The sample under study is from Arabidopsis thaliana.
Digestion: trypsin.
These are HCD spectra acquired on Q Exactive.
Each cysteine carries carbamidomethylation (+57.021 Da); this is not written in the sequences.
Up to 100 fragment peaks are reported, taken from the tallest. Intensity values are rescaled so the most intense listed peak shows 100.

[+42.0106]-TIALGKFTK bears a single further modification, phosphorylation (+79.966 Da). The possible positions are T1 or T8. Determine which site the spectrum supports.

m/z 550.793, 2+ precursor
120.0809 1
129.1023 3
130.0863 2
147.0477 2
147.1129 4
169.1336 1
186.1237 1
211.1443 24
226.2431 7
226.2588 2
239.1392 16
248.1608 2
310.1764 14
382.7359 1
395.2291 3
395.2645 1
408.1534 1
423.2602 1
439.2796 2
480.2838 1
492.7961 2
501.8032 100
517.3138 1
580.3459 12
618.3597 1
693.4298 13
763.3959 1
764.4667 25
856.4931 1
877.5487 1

Modification site T1, peptide [+42.0106]-T[+79.9663]IALGKFTK. T1 accounts for y5+ at 580.3459, y6+ at 693.4298 and y7+ at 764.4667, which T8 cannot do.

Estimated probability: 99%
Peak annotations:
| m/z | ion |
|---|---|
| 501.8032 | prec-H3PO4++ |
| 764.4667 | y7+ |
| 239.1392 | b2-H3PO4+ |
| 310.1764 | b3-H3PO4+ |
| 693.4298 | y6+ |
| 580.3459 | y5+ |
| 147.1129 | y1+ |
| 129.1023 | y1-H2O+ |
| 395.2291 | y3+ |
| 439.2796 | y8++ |
| 248.1608 | y2+ |
| 130.0863 | y1-NH3+ |
| 423.2602 | b4-H3PO4+ |
| 186.1237 | internal GK |
| 408.1534 | b3+ |
| 480.2838 | b5-H3PO4+ |
| 856.4931 | b8-H3PO4+ |
| 382.7359 | y7++ |
| 877.5487 | y8+ |
| 120.0809 | F immonium |